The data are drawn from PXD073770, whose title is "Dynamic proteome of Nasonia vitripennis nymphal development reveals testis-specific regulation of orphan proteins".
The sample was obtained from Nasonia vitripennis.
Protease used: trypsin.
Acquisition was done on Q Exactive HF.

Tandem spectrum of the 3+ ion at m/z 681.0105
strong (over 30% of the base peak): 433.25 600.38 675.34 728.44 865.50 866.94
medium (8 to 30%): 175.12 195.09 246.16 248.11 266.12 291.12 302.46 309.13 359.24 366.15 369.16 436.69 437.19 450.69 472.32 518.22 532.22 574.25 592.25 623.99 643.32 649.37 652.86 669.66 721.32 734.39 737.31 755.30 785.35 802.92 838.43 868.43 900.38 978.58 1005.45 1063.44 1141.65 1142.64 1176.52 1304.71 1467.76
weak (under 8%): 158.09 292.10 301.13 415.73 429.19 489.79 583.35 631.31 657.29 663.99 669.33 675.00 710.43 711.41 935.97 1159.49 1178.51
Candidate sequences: {"NGHGAHYYYIHQQLLAR": "99%"}
Elemental formula: C93H133N29O24; Intensity explained: 84%; Bonds covered: 15 of 16; Source protein: Uncharacterized protein (A0A7M7G0T6); Location: 260-276; Species: Nasonia vitripennis; Precursor neutral mass: 2040.010 Da; Order taken from the database: N1-G2
Peak annotations: 158.09 y1-NH3, 175.12 y1, 195.09 int. GH, 246.16 y2, 266.12 int. HQ, 291.12 b3-H2O, 292.10 b3-NH3, 301.13 int. HY, 309.13 b3, 359.24 y3, 366.15 b4, 369.16 b7++, 429.19 int. GAHY, 433.25 y7++, 437.19 b5, 450.69 b8++, 472.32 y4, 489.79 y8++, 532.22 b9++, 574.25 b6, 583.35 y5-NH3, 600.38 y5, 623.99 y15+++, 652.86 y10++, 657.29 b11++, 675.00 precursor-H2O+++, 675.34 precursor-NH3+++, 711.41 y6-NH3, 721.32 b12++, 728.44 y6, 734.39 y11++, 737.31 b7, 785.35 b13++, 802.92 y12++, 838.43 y13++, 865.50 y7, 866.94 y14++, 900.38 b8, 978.58 y8, 1063.44 b9, 1141.65 y9, 1159.49 b10-NH3, 1176.52 b10, 1304.71 y10, 1467.76 y11